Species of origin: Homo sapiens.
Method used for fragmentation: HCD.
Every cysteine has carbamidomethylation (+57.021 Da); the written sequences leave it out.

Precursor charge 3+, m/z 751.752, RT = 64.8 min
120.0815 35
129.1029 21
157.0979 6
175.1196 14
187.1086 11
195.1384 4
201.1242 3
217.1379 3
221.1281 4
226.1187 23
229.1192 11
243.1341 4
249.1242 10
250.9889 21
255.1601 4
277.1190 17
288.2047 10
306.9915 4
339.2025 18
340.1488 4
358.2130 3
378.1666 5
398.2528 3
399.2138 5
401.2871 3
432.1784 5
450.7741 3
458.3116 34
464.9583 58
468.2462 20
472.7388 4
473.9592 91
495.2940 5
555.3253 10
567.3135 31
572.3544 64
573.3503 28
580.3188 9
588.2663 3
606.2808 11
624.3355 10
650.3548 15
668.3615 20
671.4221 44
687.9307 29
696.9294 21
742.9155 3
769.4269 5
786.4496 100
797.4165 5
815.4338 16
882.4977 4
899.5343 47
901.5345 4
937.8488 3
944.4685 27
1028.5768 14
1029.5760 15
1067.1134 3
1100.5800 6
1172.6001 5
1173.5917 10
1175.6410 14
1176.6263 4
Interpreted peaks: 175.1196 y(1) | 288.2047 y(2) | 401.2871 y(3) | 458.3116 y(4) | 572.3544 y(5) | 671.4221 y(6) | 786.4496 y(7) | 899.5343 y(8) | 1028.5768 y(9) | 1175.6410 y(10) | 555.3253 y(5)-NH3 | 769.4269 y(7)-NH3 | 668.3615 b(12)-H2O++ | 339.2025 PQI internal | 378.1666 TFE internal | 468.2462 PQIE internal | 567.3135 PQIEV internal | 120.0815 Imm-F | 1029.5760 y(9) isotope
Suggested sequence: PRGVPQIEVTFEIDVNGILR picked at isotope +1
Chance of being right: 90%
Other candidates: -
Mods: none; Formula: C101H166N28O30; Monoisotopic mass: 2251.2325 Da; Share of listed intensity explained: 48%; Backbone bonds with an ion: 10 of 19; Protein match: Endoplasmic reticulum chaperone BiP (HSPA5, P11021); Location: 491-510; Taxon: Homo sapiens; Measured neutral mass: 2252.234 Da (M+1 peak); Residues whose order the peaks leave open: P1-T10